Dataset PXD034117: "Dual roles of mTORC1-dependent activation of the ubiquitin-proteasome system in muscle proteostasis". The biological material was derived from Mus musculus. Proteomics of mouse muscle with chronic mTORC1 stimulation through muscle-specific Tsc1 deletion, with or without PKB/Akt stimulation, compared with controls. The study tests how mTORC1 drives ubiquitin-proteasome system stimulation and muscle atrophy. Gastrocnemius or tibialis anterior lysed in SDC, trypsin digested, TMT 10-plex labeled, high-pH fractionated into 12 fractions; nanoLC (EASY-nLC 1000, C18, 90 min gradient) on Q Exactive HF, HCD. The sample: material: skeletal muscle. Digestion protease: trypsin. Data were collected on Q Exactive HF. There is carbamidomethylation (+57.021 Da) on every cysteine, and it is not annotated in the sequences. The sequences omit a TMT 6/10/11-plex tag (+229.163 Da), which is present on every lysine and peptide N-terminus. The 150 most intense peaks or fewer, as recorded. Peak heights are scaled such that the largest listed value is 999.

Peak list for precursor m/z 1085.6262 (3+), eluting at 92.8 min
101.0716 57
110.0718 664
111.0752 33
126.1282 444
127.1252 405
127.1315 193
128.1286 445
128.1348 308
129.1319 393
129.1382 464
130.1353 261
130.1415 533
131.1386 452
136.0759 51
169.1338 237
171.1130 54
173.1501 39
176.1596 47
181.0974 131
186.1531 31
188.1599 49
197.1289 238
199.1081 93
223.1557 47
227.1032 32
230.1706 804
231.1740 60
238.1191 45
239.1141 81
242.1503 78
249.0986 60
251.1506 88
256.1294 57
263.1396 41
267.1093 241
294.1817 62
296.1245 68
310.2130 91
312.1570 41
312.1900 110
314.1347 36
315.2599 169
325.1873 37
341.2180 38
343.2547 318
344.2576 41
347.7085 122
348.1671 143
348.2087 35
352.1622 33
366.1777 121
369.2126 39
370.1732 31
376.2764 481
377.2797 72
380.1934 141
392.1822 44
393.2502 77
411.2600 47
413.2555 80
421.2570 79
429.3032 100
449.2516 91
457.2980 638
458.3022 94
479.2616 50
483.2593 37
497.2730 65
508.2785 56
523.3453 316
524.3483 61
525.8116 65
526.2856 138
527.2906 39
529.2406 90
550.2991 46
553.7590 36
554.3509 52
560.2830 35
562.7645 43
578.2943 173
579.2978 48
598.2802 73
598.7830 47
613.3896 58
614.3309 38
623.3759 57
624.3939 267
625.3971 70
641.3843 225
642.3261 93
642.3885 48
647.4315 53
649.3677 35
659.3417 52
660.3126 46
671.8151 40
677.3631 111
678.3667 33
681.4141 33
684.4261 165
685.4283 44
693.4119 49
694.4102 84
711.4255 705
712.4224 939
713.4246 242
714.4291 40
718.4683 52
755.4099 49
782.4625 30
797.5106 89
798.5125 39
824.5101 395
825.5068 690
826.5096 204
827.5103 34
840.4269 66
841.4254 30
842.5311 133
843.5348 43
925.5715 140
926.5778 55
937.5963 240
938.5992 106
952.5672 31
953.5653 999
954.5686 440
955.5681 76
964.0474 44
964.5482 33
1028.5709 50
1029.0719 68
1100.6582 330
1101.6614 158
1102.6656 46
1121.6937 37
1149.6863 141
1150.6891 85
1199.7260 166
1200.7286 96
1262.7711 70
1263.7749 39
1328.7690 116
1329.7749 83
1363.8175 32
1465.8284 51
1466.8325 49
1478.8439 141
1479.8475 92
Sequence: LNPSALQPVLTDPTLHEVYLISTFK
Posterior probability: 99%
PTMs: only the fixed ones | Elemental formula: C146[13C]8H246N32[15N]2O42 | Precursor error: +6.1 ppm | Intensity explained: 91% | Bond coverage: 21 of 24 | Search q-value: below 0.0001 | From protein: Thrombospondin-4 (Thbs4, Q9Z1T2) | Protein's organism: Mus musculus | Residues whose order the peaks leave open: P8-V9, P13-L15
Marked peaks: [(376.2764, "y1+"), (523.3453, "y2+"), (624.3939, "y3+"), (711.4255, "y4+"), (824.5101, "y5+"), (937.5963, "y6+"), (1100.6582, "y7+"), (1199.7260, "y8+"), (1328.7690, "y9+"), (1465.8284, "y10+"), (343.2547, "b1+"), (457.2980, "b2+"), (554.3509, "b3+"), (641.3843, "b4+"), (712.4224, "b5+"), (825.5068, "b6+"), (953.5653, "b7+"), (1149.6863, "b9+"), (1262.7711, "b10+"), (1363.8175, "b11+"), (1478.8439, "b12+"), (964.0474, "b16++"), (1028.5709, "b17++"), (693.4119, "y4-H2O+"), (623.3759, "b4-H2O+"), (694.4102, "b5-H2O+"), (315.2599, "a1+"), (429.3032, "a2+"), (613.3896, "a4+"), (684.4261, "a5+"), (797.5106, "a6+"), (925.5715, "a7+"), (1121.6937, "a9+"), (169.1338, "int PV-CO"), (171.1130, "int PT-CO"), (181.0974, "int PT-H2O"), (197.1289, "int PV"), (199.1081, "int PT"), (223.1557, "int LH-CO"), (238.1191, "int PSA-H2O"), (239.1141, "int HE-CO"), (242.1503, "int LQ"), (249.0986, "int HE-H2O"), (251.1506, "int LH"), (256.1294, "int PSA"), (263.1396, "int VY"), (267.1093, "int HE"), (294.1817, "int PTL-H2O"), (296.1245, "int TDP-H2O"), (310.2130, "int PVL"), (312.1900, "int PTL"), (314.1347, "int TDP"), (325.1873, "int QPV"), (348.1671, "int HEV-H2O"), (366.1777, "int HEV"), (369.2126, "int PSAL"), (370.1732, "int NPSA"), (380.1934, "int LHE"), (392.1822, "int EVY"), (411.2600, "int PVLT"), (449.2516, "int PTLH"), (479.2616, "int LHEV"), (497.2730, "int PSALQ"), (526.2856, "int PVLTD"), (529.2406, "int HEVY"), (578.2943, "int PTLHE"), (677.3631, "int PTLHEV"), (101.0716, "immonium Q"), (110.0718, "immonium H"), (136.0759, "immonium Y"), (230.1706, "intact tag"), (126.1282, "reporter ion"), (127.1252, "reporter ion"), (127.1315, "reporter ion"), (128.1286, "reporter ion"), (128.1348, "reporter ion"), (129.1319, "reporter ion"), (129.1382, "reporter ion"), (130.1353, "reporter ion"), (130.1415, "reporter ion"), (131.1386, "reporter ion"), (111.0752, "immonium H iso1"), (231.1740, "intact tag iso1"), (344.2576, "b1+ iso1"), (377.2797, "y1+ iso1"), (458.3022, "b2+ iso1"), (524.3483, "y2+ iso1"), (527.2906, "int PVLTD iso1"), (579.2978, "int PTLHE iso1"), (625.3971, "y3+ iso1"), (642.3885, "b4+ iso1"), (678.3667, "int PTLHEV iso1"), (685.4283, "a5+ iso1"), (713.4246, "b5+ iso1"), (714.4291, "b5+ iso2"), (798.5125, "a6+ iso1"), (826.5096, "b6+ iso1"), (827.5103, "b6+ iso2"), (926.5778, "a7+ iso1"), (938.5992, "y6+ iso1"), (954.5686, "b7+ iso1"), (955.5681, "b7+ iso2"), (964.5482, "b16++ iso1"), (1029.0719, "b17++ iso1"), (1101.6614, "y7+ iso1"), (1102.6656, "y7+ iso2"), (1150.6891, "b9+ iso1"), (1200.7286, "y8+ iso1"), (1263.7749, "b10+ iso1"), (1329.7749, "y9+ iso1"), (1466.8325, "y10+ iso1"), (1479.8475, "b12+ iso1")]